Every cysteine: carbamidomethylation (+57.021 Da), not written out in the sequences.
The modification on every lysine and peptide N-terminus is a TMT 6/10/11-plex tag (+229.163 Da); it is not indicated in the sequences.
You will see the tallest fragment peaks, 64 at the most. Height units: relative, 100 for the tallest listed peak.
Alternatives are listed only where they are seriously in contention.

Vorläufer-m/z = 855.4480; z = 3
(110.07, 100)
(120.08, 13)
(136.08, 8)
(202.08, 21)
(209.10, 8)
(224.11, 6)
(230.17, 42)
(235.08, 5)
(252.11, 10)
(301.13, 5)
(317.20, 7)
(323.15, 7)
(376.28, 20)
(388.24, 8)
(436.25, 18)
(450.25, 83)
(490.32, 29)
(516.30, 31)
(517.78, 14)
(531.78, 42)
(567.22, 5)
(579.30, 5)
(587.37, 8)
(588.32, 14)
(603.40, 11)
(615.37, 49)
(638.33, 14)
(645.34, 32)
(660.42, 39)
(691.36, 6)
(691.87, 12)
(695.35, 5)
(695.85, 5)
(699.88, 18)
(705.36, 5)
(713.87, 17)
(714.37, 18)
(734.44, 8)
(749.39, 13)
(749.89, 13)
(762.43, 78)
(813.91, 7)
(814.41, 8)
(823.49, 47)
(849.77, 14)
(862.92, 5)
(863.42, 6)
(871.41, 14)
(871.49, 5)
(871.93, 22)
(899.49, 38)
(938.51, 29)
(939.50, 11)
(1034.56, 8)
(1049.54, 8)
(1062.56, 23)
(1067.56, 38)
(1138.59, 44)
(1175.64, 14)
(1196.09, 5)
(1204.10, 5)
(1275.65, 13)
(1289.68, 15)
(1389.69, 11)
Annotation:
- 376.28: y1
- 490.32: y2
- 603.40: y3
- 660.42: y4
- 823.49: y5
- 938.51: y6
- 1067.56: y7
- 1138.59: y8
- 1275.65: y9
- 638.33: y9++
- 1389.69: y10
- 695.35: y10++
- 317.20: b1
- 388.24: b2
- 516.30: b3
- 615.37: b4
- 762.43: b5
- 899.49: b6
- 450.25: b6++
- 1062.56: b7
- 531.78: b7++
- 1175.64: b8
- 588.32: b8++
- 1289.68: b9
- 645.34: b9++
- 713.87: b10++
- 749.39: b11++
- 813.91: b12++
- 1049.54: y7-H2O
- 705.36: b10-NH3++
- 862.92: b13-NH3++
- 587.37: a4
- 734.44: a5
- 871.49: a6
- 1034.56: a7
- 849.77: precursor-NH3+++
- 209.10: int(HA)
- 224.11: int(NH-CO)
- 252.11: int(NH)
- 301.13: int(HY)
- 323.15: int(NHA)
- 110.07: imm(H)
- 120.08: imm(F)
- 136.08: imm(Y)
- 230.17: intact tag
- 695.85: y10++ iso1
- 714.37: b10++ iso1
- 749.89: b11++ iso1
- 814.41: b12++ iso1
- 863.42: b13-NH3++ iso1
Best hit: SAQVFHYINHAEDYGLNK
ID confidence: secure, 99%
Modifications: only the fixed ones; Chemical formula: C111[13C]8H176N28[15N]2O33; Calculated monoisotopic mass: 2563.3225 Da; Error: -0.1 ppm; Explained intensity: 87%; Cleavages seen: 17 of 17; Order taken from the database: none

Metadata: The material is from Chryseobacterium sp. P567. Proteolysis was carried out with trypsin. Note that the data were acquired on Orbitrap Exploris 480 with HCD fragmentation.